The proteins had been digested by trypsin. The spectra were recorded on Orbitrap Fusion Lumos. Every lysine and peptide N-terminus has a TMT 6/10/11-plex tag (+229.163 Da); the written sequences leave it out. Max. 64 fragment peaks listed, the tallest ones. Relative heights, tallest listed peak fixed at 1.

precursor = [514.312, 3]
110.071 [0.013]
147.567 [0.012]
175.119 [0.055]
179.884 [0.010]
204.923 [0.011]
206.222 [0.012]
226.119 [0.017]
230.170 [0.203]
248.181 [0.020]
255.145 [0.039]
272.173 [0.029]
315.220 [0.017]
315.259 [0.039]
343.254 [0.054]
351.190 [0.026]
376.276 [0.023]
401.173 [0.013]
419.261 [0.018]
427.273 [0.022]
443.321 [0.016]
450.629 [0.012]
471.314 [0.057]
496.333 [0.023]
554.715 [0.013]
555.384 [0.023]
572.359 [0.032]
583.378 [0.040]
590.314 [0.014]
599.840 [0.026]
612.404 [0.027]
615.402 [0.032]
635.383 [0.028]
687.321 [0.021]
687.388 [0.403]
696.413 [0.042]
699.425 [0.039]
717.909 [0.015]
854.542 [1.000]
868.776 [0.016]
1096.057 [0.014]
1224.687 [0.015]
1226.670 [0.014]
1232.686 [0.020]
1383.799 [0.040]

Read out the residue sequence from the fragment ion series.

Taking the precursor at m/z 514.312 with its charge of 3+, we get a neutral mass of 1539.914 Da.

y ladder, starting at 19.018 for water plus a proton, read from the C-terminus:
y1 175.119: +156.101 = R
y2 272.173: +97.054 = P
y ion 854.542: +582.369 = a gap that this step does not resolve
MH+ - last y ion: 686.38 = a gap that this step does not resolve

b ladder (N-terminus first), start = proton (1.007):
b1 343.254: +342.247 = L/I with the terminal +229.16
b2 471.314: +128.060 = Q
b3 572.359: +101.045 = T
b4 687.388: +115.029 = D

The steps fix LQTD{582.369}PR, where a mass stands for residues that they leave open. L stands for leucine or isoleucine, which have the same mass.

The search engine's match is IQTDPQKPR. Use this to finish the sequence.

PQK[TMT6plex] accounts for the 582.369 gap (calc. 582.369).
Calculated mass 1539.914 Da; observed 1539.914 Da.

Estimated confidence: 0.99
Labelled peaks: y(1) 175.12; y(2) 272.17; y(3)^2 315.22; y(5) 854.54; y(8)^2 599.84; b(1) 343.25; b(2) 471.31; b(3) 572.36; b(4) 687.39; b(7)^2 635.38; y(2)-NH3 255.15; y(3)-NH3 612.40; y(5)-NH3^2 419.26; a(1) 315.26; a(2) 443.32; internal-PQ 226.12; internal-PQK 583.38; tag ion 230.17